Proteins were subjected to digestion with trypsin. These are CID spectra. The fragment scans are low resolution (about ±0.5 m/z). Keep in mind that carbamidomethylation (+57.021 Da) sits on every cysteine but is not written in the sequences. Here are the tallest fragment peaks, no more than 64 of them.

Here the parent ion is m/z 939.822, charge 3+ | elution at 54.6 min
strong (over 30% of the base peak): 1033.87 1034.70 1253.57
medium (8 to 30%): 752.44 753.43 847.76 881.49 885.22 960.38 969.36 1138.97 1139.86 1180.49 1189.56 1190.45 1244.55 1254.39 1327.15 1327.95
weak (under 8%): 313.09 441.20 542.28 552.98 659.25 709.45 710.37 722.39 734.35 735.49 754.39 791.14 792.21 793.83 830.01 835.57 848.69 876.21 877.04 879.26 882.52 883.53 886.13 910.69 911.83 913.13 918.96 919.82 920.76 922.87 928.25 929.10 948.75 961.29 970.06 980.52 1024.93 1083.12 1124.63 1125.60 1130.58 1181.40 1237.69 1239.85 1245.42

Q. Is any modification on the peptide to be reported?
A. Yes, this peptide carries oxidation on M24.

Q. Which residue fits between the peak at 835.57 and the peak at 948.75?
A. Taking the difference yields 113.18, in agreement with leucine or isoleucine (L/I), residue mass 113.08.

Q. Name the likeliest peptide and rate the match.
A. TQLEHILLRPDTYIGSVEPLTQFM[Oxidation]
ID confidence: confident

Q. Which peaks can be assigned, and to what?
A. 313.09 y2, 441.20 y3, 542.28 y4, 752.44 y6, 881.49 y7, 980.52 y8, 1124.63 y10, 1237.69 y11, 835.57 b7, 948.75 b8, 552.98 b9++, 791.14 b13++, 847.76 b14++, 876.21 b15++, 919.82 b16++, 969.36 b17++, 1033.87 b18++, 1138.97 b20++, 1189.56 b21++, 1253.57 b22++, 1327.15 b23++, 885.22 b23+++, 734.35 y6-H2O, 910.69 b16-H2O++, 960.38 b17-H2O++, 1180.49 b21-H2O++, 753.43 y6 iso1, 882.52 y7 iso1, 1125.60 y10 iso1

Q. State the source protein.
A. DNA topoisomerase 2-beta (TOP2B, Q02880), residues 59 to 82.

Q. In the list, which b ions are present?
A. b7, b8, b9, b13, b14, b15, b16, b17, b18, b20, b21, b22 and b23.